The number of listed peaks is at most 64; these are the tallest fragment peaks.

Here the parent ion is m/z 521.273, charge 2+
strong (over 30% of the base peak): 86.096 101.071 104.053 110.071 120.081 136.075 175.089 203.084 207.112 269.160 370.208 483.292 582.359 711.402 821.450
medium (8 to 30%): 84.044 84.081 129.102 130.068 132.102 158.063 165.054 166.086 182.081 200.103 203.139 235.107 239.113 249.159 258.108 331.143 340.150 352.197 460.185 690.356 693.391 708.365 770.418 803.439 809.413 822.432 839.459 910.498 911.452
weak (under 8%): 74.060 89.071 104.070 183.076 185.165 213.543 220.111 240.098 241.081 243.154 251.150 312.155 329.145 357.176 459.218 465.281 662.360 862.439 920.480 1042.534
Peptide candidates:
  MAQEVLTHL, probability 99%
Monoisotopic mass: 1040.5325 Da; Matched intensity: 69%; Cleavages seen: 8 of 8; Source protein: Exportin-1 (XPO1, O14980); Protein's organism: Homo sapiens; Observed mass: 1040.531 Da; Order not fixed by the main ion series: none
Annotation:
74.060 → Imm-T
84.044 → Imm-E-H2O
86.096 → Imm-L/I
101.071 → Imm-Q
104.053 → Imm-M
110.071 → Imm-H
132.102 → y1
175.089 → a2
200.103 → AQ internal
203.084 → b2
239.113 → TH internal
240.098 → QE-H2O internal
251.150 → y2-H2O
258.108 → QE internal
269.160 → y2
329.145 → AQE internal
331.143 → b3
352.197 → y3-H2O
357.176 → QEV internal
370.208 → y3
460.185 → b4
465.281 → y4-H2O
483.292 → y4
582.359 → y5
693.391 → y6-H2O
711.402 → y6
821.450 → y7-H2O
822.432 → y7-NH3
839.459 → y7
910.498 → y8

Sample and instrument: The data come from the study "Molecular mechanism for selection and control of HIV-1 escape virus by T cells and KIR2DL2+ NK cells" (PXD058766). The study's record names Homo sapiens and Human immunodeficiency virus 1. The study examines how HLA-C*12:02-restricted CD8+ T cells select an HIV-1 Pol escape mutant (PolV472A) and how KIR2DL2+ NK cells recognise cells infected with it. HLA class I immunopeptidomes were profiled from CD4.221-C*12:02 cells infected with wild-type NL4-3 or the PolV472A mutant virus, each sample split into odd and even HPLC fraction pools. The sample: strain: CD4.221-C*12:02; material: B lymphoblastoid cells; treatment: HIV-1 NL4-3 infection; genotype: virus wild type; time: 3 days post infection; extract: HLA class I peptides (W6/32 immunoprecipitation); fraction: odd fraction pool. These are peptides measured without any protease digest. The data come from Q Exactive HF.